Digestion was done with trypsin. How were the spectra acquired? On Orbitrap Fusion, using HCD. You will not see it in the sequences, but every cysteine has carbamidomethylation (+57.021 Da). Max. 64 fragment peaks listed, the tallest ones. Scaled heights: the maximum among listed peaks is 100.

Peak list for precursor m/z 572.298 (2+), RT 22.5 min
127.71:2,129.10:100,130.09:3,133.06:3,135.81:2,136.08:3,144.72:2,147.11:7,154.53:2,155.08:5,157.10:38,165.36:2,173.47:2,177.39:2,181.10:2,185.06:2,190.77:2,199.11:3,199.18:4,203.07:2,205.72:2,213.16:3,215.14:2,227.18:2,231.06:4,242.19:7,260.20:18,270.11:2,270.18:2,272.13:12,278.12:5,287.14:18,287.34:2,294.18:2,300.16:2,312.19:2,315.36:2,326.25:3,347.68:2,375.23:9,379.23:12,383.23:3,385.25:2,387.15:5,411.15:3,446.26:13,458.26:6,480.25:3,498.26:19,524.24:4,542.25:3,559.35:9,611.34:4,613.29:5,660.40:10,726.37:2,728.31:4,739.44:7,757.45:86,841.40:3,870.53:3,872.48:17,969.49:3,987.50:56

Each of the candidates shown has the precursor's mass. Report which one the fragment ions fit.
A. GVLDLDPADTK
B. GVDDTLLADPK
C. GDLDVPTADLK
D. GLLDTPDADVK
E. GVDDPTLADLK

GVDDPTLADLK, candidate E.

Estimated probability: 0.99
Ions assigned: 129.10 a2, 757.45 y7, 987.50 y9, 157.10 b2, 498.26 int(PTLAD), 260.20 y2, 872.48 y8, 446.26 y4, 272.13 b3, 379.23 y7++, 660.40 y6, 375.23 y3, 559.35 y5, 242.19 y2-H2O, 147.11 y1, 739.44 y7-H2O, 387.15 b4, 611.34 int(PTLADL), 231.06 int(DD), 969.49 y9-H2O, 199.11 int(PT), 383.23 int(PTLA), 130.09 y1-NH3, 294.18 int(PTL-H2O), 215.14 int(TL), 312.19 int(PTL), 300.16 int(LAD), 203.07 int(DD-CO), 181.10 int(PT-H2O)